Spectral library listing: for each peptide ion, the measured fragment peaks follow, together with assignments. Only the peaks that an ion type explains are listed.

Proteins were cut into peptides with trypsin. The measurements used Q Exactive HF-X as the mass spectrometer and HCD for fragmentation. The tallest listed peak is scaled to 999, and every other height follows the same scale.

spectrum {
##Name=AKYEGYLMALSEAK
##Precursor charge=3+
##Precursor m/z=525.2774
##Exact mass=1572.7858
104.055, 528 M immonium; 129.104, 353 y1-H2O; 130.088, 71 y1-NH3; 136.078, 372 Y immonium; 147.115, 162 y1; 157.136, 121 internal AL-CO; 175.093, 95 internal MA-CO; 185.131, 68 internal AL; 200.142, 128 b2; 201.126, 67 y2-NH3
203.088, 83 internal MA; 217.084, 80 internal SE; 218.153, 383 y2; 288.123, 85 internal SEA; 293.118, 65 internal YE; 329.187, 109 y3-H2O; 347.198, 97 y3; 350.139, 92 internal YEG; 401.210, 65 internal ALSE; 434.231, 581 y4
513.203, 87 internal YEGY; 547.317, 573 y5; 549.272, 79 b5; 618.354, 999 y6; 694.326, 104 b6-H2O; 712.340, 397 b6; 749.396, 593 y7; 797.425, 71 a7; 807.416, 73 b7-H2O; 825.426, 402 b7
956.468, 86 b8
}
How sure: 99%

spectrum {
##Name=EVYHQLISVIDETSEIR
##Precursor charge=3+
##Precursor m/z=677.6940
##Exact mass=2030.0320
136.078, 167 Y immonium; 175.121, 183 y1; 201.126, 184 a2; 288.207, 218 y2; 605.334, 357 y5; 657.307, 177 b5; 734.376, 374 y6; 770.395, 314 b6; 849.407, 999 y7; 883.480, 228 b7
952.500, 386 b8-H2O; 962.491, 430 y8; 1051.572, 243 b9-H2O
}
How sure: 99%